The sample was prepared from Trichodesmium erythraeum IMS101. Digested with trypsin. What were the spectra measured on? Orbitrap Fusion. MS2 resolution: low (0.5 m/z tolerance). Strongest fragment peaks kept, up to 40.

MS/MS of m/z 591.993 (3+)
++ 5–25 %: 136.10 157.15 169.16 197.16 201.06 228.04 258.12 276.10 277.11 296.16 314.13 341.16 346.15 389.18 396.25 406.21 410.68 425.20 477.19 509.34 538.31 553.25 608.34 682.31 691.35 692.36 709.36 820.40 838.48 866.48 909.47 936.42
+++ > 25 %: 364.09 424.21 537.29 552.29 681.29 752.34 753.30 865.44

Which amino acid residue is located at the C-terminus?
K = lysine.

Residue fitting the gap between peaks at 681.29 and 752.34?
The gap is 71.05, which matches alanine (A), residue mass 71.04.

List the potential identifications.
PVVQLATEAIAEYLEK (confidence 0.99)

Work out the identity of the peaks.
276.10 is y2, 389.18 is y3, 552.29 is y4, 681.29 is y5, 341.16 is y5^2, 752.34 is y6, 865.44 is y7, 936.42 is y8, 197.16 is b2, 296.16 is b3, 424.21 is b4, 537.29 is b5, 608.34 is b6, 709.36 is b7, 838.48 is b8, 909.47 is b9, 258.12 is y2-18, 406.21 is b4-18, 691.35 is b7-18, 820.40 is b8-18, 410.68 is b8-18^2, 169.16 is a2, 396.25 is a4, 509.34 is a5, 136.10 is imm Y, 425.20 is b4 M+1, 538.31 is b5 M+1, 553.25 is y4 M+1, 682.31 is y5 M+1, 753.30 is y6 M+1, 866.48 is y7 M+1